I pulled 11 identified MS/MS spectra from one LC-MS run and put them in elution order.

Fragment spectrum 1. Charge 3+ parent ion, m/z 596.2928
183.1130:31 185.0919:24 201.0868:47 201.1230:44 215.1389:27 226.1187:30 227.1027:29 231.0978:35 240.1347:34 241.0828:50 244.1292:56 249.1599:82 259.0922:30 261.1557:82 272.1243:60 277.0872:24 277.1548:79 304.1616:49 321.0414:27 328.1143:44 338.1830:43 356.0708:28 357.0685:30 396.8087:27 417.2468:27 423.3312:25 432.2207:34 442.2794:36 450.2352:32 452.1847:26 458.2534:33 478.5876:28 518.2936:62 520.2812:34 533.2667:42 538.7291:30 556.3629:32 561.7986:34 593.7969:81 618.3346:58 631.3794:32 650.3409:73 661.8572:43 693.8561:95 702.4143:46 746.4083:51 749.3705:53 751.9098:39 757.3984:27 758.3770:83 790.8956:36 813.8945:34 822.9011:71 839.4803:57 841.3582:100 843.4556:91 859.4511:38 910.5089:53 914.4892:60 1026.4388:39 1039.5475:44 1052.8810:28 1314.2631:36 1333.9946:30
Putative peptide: AAEESLM[+15.9949]EAHALTGVNK - very strong
Elemental formula: C74H123N21O28S
Calculated mass: 1785.8567 Da
Matched intensity: 40%
Fragment assignments:
  261.1557 y2
  417.2468 y4
  518.2936 y5
  631.3794 y6
  702.4143 y7
  839.4803 y8
  910.5089 y9
  1039.5475 y10
  520.2812 y10++
  593.7969 y11++
  650.3409 y12++
  693.8561 y13++
  758.3770 y14++
  822.9011 y15++
  272.1243 b3
  561.7986 y11-CH4SO++
  661.8572 y13-CH4SO++
  749.3705 y14-H2O++
  790.8956 y15-CH4SO++
  813.8945 y15-H2O++
  244.1292 a3

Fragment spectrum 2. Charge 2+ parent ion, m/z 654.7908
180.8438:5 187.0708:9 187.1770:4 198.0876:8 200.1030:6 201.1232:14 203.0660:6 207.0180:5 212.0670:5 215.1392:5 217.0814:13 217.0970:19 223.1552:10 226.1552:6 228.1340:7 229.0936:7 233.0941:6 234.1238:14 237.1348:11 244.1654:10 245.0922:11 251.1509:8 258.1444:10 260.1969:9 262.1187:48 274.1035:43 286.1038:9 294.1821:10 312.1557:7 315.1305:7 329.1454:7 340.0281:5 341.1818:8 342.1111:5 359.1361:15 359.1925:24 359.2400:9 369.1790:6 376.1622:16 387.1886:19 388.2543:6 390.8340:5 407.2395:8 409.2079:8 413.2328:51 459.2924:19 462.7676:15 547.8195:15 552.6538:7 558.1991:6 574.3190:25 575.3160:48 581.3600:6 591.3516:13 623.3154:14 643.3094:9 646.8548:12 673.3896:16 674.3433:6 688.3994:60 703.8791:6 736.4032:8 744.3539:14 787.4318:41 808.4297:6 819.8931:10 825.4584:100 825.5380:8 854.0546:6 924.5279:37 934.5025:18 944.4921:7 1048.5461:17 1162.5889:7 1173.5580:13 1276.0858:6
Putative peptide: DSTNFTYADFK - strong
Elemental formula: C59H81N13O21
Calculated mass: 1307.5670 Da
Matched intensity: 5%
Fragment assignments:
  294.1821 y2
  409.2079 y3
  643.3094 y5
  744.3539 y6
  203.0660 b2
  286.1038 b3-H2O
Apparently also in the isolation window: FNNFNVDAQLK (2+), giving y2 260.1969, b2 262.1187, b3 376.1622, y3 388.2543, y4 459.2924, y5 574.3190, y6 673.3896, y7 787.4318, y8 934.5025, y9 1048.5461, y10 1162.5889

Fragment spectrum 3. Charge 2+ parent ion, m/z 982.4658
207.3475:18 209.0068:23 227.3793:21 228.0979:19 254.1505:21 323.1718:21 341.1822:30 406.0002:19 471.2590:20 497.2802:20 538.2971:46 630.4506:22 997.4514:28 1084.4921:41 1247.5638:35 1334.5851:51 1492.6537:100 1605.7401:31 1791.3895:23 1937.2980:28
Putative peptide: GTLSLGTSYSQESDYISR - strong
Elemental formula: C83H130N22O33
Calculated mass: 1962.9171 Da
Matched intensity: 62%
Fragment assignments:
  538.2971 y4
  997.4514 y8
  1084.4921 y9
  1247.5638 y10
  1334.5851 y11
  1492.6537 y13
  1605.7401 y14
  254.1505 b3-H2O
  341.1822 b4-H2O

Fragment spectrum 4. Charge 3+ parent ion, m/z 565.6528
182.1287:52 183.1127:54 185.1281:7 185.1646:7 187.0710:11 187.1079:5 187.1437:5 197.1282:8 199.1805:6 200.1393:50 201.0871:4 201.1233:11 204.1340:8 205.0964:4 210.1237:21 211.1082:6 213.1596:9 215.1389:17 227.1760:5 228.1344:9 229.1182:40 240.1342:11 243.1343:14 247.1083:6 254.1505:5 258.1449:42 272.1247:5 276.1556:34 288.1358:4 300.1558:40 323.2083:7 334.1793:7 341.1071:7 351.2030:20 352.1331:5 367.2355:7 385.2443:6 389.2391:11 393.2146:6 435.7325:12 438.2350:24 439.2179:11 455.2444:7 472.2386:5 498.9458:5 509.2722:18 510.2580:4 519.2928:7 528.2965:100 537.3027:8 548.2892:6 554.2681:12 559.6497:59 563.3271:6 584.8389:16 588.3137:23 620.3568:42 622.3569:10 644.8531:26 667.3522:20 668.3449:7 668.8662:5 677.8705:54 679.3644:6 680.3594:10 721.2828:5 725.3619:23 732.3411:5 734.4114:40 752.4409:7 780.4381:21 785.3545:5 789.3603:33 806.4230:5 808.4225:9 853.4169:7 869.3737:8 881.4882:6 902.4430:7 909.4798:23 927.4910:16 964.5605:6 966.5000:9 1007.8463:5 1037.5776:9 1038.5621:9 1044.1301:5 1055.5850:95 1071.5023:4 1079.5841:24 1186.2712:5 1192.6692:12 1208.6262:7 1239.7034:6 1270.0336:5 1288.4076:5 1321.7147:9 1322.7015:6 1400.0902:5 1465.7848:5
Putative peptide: QVLDAIPGRNELIEK - very strong
Elemental formula: C74H127N21O24
Calculated mass: 1693.9363 Da
Matched intensity: 61%
Fragment assignments:
  276.1556 y2
  389.2391 y3
  1055.5850 y9
  528.2965 y9++
  584.8389 y10++
  1239.7034 y11
  620.3568 y11++
  677.8705 y12++
  734.4114 y13++
  228.1344 b2
  258.1449 y2-H2O
  1037.5776 y9-H2O
  1038.5621 y9-NH3
  519.2928 y9-H2O++
  668.8662 y12-H2O++
  210.1237 b2-H2O
  211.1082 b2-NH3
  323.2083 b3-H2O
  438.2350 b4-H2O
  439.2179 b4-NH3
  509.2722 b5-H2O
  510.2580 b5-NH3
  622.3569 b6-H2O
  588.3137 b11-H2O++
  644.8531 b12-H2O++
  200.1393 a2
  559.6497 precursor-H2O+++
  185.1281 internal-AI
  185.1646 internal-VL-CO
  187.0710 internal-DA
  199.1805 internal-LI-CO
  201.1233 internal-LD-CO
  213.1596 internal-VL
  215.1389 internal-EL-CO
  227.1760 internal-LI
  229.1182 internal-LD
  243.1343 internal-EL
  300.1558 internal-LDA
  554.2681 internal-PGRNE
  667.3522 internal-PGRNEL

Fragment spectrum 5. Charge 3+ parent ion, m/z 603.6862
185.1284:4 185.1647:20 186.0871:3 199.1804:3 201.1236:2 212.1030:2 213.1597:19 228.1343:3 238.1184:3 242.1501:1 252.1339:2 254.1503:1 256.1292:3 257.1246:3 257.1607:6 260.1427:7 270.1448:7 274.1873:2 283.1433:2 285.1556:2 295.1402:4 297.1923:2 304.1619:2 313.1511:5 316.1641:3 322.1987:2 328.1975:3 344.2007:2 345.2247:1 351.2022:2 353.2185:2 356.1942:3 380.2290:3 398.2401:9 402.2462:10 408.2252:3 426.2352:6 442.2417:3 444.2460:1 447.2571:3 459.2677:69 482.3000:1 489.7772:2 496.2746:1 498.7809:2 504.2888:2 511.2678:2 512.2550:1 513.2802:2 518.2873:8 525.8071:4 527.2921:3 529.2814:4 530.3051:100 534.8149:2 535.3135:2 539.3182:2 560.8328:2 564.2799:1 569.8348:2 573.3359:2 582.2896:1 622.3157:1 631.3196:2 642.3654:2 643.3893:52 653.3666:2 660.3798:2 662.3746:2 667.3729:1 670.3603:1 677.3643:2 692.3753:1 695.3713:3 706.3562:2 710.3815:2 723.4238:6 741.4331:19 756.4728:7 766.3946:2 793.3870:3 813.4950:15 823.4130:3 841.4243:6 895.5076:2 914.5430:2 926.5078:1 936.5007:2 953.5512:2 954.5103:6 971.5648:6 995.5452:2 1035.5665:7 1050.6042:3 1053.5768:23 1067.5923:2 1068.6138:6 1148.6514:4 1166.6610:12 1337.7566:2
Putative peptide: VLMKPATPGTGLIAGGAVR - very strong
Elemental formula: C80H141N23O22S
Calculated mass: 1808.0342 Da
Matched intensity: 83%
Fragment assignments:
  274.1873 y2
  345.2247 y3
  402.2462 y4
  459.2677 y5
  530.3051 y6
  643.3893 y7
  322.1987 y7++
  756.4728 y8
  813.4950 y9
  914.5430 y10
  971.5648 y11
  1068.6138 y12
  534.8149 y12++
  1337.7566 y15
  213.1597 b2
  344.2007 b3
  741.4331 b7
  895.5076 b9
  498.7809 b10++
  1053.5768 b11
  527.2921 b11++
  1166.6610 b12
  257.1607 y2-NH3
  328.1975 y3-NH3
  442.2417 y5-NH3
  513.2802 y6-NH3
  953.5512 y11-H2O
  1050.6042 y12-H2O
  525.8071 y12-H2O++
  660.3798 y15-H2O++
  723.4238 b7-H2O
  489.7772 b10-H2O++
  1035.5665 b11-H2O
  518.2873 b11-H2O++
  1148.6514 b12-H2O
  185.1647 a2
  185.1284 internal-IA
  186.0871 internal-AGG
  228.1343 internal-GAV
  238.1184 internal-TPG-H2O
  242.1501 internal-IAG
  252.1339 internal-PAT-H2O
  256.1292 internal-TPG
  257.1246 internal-AGGA
  260.1427 internal-MK
  270.1448 internal-PAT
  285.1556 internal-GGAV
  297.1923 internal-KPA
  313.1511 internal-PGTG
  398.2401 internal-KPAT
  426.2352 internal-PGTGL
  539.3182 internal-PGTGLI
  535.3135 y12++ iso1

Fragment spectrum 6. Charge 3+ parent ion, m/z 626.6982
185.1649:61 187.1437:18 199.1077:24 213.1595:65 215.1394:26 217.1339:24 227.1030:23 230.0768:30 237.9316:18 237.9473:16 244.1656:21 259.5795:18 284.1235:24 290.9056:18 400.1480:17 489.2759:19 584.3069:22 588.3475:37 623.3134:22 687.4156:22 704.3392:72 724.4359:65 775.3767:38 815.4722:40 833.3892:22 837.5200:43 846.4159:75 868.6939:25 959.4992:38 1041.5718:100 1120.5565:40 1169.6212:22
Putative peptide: KSAAGPLVIPEGAVVVAGSR - strong
Elemental formula: C83H144N24O25
Calculated mass: 1877.0734 Da
Matched intensity: 34%
Fragment assignments:
  489.2759 y5
  588.3475 y6
  687.4156 y7
  815.4722 y9
  1041.5718 y11
  724.4359 b8
  837.5200 b9
  199.1077 b2-NH3
  284.1235 internal-PEG

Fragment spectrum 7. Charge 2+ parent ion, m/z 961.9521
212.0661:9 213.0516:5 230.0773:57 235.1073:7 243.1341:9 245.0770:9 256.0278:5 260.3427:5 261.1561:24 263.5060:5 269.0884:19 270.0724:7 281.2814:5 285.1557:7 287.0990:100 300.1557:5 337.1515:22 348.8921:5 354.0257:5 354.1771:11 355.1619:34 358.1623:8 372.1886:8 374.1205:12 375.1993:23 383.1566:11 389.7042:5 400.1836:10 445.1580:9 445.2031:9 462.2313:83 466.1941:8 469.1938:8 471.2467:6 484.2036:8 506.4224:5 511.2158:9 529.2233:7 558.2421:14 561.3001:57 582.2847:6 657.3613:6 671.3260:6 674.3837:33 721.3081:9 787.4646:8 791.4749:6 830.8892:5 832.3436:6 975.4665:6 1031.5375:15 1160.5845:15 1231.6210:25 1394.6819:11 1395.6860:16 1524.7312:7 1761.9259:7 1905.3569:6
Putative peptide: DNGLEYAEDEIIVSNGGK - very strong
Elemental formula: C81H127N21O33
Calculated mass: 1921.8905 Da
Matched intensity: 76%
Fragment assignments:
  261.1561 y3
  375.1993 y4
  462.2313 y5
  561.3001 y6
  674.3837 y7
  787.4646 y8
  1031.5375 y10
  1160.5845 y11
  1231.6210 y12
  1394.6819 y13
  230.0773 b2
  287.0990 b3
  400.1836 b4
  529.2233 b5
  445.2031 y5-NH3
  657.3613 y7-NH3
  212.0661 b2-H2O
  213.0516 b2-NH3
  269.0884 b3-H2O
  270.0724 b3-NH3
  383.1566 b4-NH3
  511.2158 b5-H2O
  372.1886 a4
  235.1073 internal-YA
  243.1341 internal-LE
  245.0770 internal-ED
  285.1557 internal-NGL
  300.1557 internal-GLE
  358.1623 internal-DEI
  374.1205 internal-EDE
  445.1580 internal-AEDE
  471.2467 internal-DEII
  1395.6860 y13 iso1

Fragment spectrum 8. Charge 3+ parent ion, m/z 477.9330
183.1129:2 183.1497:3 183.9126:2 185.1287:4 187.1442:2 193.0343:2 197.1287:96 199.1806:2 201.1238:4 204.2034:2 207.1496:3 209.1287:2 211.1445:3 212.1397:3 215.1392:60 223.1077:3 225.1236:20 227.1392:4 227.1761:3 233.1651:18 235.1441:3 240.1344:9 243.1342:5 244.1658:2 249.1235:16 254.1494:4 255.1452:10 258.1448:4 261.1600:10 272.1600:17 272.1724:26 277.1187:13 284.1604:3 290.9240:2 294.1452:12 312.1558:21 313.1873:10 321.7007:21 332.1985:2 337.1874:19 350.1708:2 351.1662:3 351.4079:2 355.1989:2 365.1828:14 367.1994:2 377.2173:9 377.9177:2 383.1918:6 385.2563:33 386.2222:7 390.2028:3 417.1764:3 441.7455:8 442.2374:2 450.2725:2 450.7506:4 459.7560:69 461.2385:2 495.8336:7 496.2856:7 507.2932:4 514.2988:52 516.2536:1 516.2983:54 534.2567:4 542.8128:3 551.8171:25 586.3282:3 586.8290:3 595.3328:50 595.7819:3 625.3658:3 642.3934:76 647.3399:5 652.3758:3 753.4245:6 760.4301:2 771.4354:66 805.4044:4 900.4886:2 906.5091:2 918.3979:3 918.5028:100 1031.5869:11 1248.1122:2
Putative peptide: ELSAIFEKELPR - very strong
Elemental formula: C65H106N16O20
Calculated mass: 1430.7769 Da
Matched intensity: 73%
Fragment assignments:
  272.1724 y2
  385.2563 y3
  514.2988 y4
  642.3934 y5
  321.7007 y5++
  771.4354 y6
  386.2222 y6++
  1031.5869 y8
  516.2983 y8++
  551.8171 y9++
  595.3328 y10++
  243.1342 b2
  918.5028 b8
  255.1452 y2-NH3
  496.2856 y4-H2O
  625.3658 y5-NH3
  313.1873 y5-NH3++
  753.4245 y6-H2O
  377.2173 y6-H2O++
  507.2932 y8-H2O++
  542.8128 y9-H2O++
  586.3282 y10-H2O++
  225.1236 b2-H2O
  312.1558 b3-H2O
  383.1918 b4-H2O
  900.4886 b8-H2O
  215.1392 a2
  183.1129 internal-LS-H2O
  183.1497 internal-LP-CO
  185.1287 internal-AI
  201.1238 internal-LS
  211.1445 internal-LP
  233.1651 internal-IF-CO
  240.1344 internal-EK-H2O
  249.1235 internal-FE-CO
  254.1494 internal-LSA-H2O
  258.1448 internal-EK
  261.1600 internal-IF
  272.1600 internal-LSA
  277.1187 internal-FE
  332.1985 internal-AIF
  390.2028 internal-IFE
  461.2385 internal-AIFE
  534.2567 internal-FEKE
  586.8290 y10-H2O++ iso1

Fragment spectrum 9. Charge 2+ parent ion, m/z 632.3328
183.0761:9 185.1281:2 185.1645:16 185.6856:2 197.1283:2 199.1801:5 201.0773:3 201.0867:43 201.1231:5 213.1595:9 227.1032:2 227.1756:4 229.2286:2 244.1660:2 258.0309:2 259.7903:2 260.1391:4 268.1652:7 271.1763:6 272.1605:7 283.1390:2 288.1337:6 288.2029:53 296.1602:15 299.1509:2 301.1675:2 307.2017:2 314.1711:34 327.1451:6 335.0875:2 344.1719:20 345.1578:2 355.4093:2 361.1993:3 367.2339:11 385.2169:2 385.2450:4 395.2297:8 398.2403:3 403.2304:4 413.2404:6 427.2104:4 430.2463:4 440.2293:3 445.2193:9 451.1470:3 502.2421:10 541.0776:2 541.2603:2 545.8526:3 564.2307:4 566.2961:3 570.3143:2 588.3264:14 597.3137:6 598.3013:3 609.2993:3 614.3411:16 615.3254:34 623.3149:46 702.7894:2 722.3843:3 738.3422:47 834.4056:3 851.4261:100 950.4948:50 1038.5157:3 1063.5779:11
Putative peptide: EALVLDGYDLR - very strong
Elemental formula: C56H90N14O19
Calculated mass: 1262.6507 Da
Matched intensity: 67%
Fragment assignments:
  288.2029 y2
  403.2304 y3
  566.2961 y4
  623.3149 y5
  738.3422 y6
  851.4261 y7
  950.4948 y8
  1063.5779 y9
  201.0867 b2
  314.1711 b3
  413.2404 b4
  271.1763 y2-NH3
  385.2169 y3-H2O
  834.4056 y7-NH3
  183.0761 b2-H2O
  296.1602 b3-H2O
  395.2297 b4-H2O
  385.2450 a4
  185.1281 internal-AL
  185.1645 internal-LV-CO
  213.1595 internal-LV
  451.1470 internal-DGYD

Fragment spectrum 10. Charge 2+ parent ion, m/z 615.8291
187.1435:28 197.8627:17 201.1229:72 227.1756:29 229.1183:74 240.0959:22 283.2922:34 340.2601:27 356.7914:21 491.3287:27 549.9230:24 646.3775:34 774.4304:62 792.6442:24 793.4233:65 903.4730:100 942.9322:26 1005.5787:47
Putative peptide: DLVEQAVAMVR - strong
Elemental formula: C52H91N15O17S
Calculated mass: 1229.6438 Da
Matched intensity: 47%
Fragment assignments:
  646.3775 y6
  774.4304 y7
  903.4730 y8
  229.1183 b2
  201.1229 a2

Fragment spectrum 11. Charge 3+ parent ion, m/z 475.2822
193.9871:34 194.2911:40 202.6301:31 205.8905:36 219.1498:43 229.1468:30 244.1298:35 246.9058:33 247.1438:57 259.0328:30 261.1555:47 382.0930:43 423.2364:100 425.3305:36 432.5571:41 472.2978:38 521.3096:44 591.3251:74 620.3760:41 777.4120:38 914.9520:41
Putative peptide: [-17.0265]-QVNVPALVVFLNK - strong
Elemental formula: C68H110N16O17
Calculated mass: 1422.8235 Da
Matched intensity: 18%
Fragment assignments:
  261.1555 y2
  521.3096 y4
  620.3760 y5
  244.1298 y2-NH3

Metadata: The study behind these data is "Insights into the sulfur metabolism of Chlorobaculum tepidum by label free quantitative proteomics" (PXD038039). Sample origin: Chlorobaculum tepidum TLS. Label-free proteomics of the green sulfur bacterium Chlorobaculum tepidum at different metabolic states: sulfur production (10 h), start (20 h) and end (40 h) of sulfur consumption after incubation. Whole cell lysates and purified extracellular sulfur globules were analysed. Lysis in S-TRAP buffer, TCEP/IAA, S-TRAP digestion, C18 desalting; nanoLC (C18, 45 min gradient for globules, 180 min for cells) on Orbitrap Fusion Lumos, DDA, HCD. Sample details: material: extracellular sulfur globules; time: 40 hours post incubation. Enzymatic digestion was performed using trypsin. These are HCD spectra.